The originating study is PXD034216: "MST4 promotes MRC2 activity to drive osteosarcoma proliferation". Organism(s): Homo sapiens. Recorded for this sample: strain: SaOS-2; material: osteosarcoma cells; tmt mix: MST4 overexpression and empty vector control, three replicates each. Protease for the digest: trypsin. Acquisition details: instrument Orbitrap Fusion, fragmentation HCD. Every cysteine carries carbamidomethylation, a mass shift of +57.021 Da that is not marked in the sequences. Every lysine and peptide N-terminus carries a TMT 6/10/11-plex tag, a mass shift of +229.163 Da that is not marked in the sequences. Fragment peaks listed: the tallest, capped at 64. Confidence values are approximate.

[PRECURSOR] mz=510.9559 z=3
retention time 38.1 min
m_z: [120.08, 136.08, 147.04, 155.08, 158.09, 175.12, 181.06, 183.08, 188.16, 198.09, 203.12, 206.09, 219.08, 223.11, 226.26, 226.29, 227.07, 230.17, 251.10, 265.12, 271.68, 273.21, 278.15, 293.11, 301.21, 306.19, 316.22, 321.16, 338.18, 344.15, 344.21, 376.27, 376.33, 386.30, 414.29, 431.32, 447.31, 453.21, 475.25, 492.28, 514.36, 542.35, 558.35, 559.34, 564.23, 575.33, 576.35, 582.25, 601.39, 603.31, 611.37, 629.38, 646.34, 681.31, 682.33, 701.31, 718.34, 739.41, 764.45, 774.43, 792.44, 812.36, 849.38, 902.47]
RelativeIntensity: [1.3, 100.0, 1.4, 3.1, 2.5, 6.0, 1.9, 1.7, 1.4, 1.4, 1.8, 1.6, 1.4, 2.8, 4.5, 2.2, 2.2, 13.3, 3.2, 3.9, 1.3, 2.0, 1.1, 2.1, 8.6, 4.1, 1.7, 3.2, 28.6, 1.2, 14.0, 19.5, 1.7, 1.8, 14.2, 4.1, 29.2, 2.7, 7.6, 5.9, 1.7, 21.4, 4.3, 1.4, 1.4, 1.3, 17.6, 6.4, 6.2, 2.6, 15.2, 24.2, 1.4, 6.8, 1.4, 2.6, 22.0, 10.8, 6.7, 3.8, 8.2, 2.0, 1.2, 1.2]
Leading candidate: ALQSYYEAK
Confidence: secure
Calculated mass: 1529.8495 Da
Explained intensity: 67%
Cleavages seen: 8 of 8
Observed mass: 1529.846 Da
Order not shown by the fragments: none
Fragment annotation:
136.08,immonium Y
223.11,internal-SY-CO
230.17,tag ion
251.10,internal-SY
265.12,internal-YE-CO
273.21,a1
293.11,internal-YE
301.21,b1
376.27,y1
386.30,a2
414.29,b2
447.31,y2
514.36,a3
542.35,b3
558.35,y3-H2O
576.35,y3
601.39,a4
611.37,b4-H2O
629.38,b4
739.41,y4
764.45,a5
774.43,b5-H2O
792.44,b5
902.47,y5